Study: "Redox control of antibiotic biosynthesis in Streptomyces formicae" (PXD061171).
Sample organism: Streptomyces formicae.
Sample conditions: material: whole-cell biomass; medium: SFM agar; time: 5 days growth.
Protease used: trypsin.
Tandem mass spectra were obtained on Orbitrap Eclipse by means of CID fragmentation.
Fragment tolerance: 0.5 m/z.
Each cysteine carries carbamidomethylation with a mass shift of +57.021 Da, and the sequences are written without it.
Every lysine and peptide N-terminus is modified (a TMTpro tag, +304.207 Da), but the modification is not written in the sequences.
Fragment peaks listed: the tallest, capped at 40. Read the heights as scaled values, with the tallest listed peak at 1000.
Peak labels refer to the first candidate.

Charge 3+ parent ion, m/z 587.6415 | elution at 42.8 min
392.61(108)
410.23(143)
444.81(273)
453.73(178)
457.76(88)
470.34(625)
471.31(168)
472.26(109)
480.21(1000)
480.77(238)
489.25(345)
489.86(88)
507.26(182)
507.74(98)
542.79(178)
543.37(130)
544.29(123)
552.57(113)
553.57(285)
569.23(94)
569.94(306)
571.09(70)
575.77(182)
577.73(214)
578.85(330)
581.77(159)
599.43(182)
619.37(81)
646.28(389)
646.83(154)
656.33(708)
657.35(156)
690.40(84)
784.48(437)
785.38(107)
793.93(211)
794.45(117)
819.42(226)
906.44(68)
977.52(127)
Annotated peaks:
b7-H2O(2+) 480.21
y6 656.33
y4 470.34
y7 784.48
b10(2+) 646.28
b7(2+) 489.25
b8(2+) 553.57
b5 819.42
b13(2+) 793.93
y5 599.43
y4 13C 471.31
y6 13C 657.35
b7 977.52
y7(2+) 392.61
y7 13C 785.38
b4 690.40
b3 619.37
b6 906.44
Possible identities:
* QADAESAQGEPVVR (99%)
PTMs: only the fixed ones | Explained intensity: 60% | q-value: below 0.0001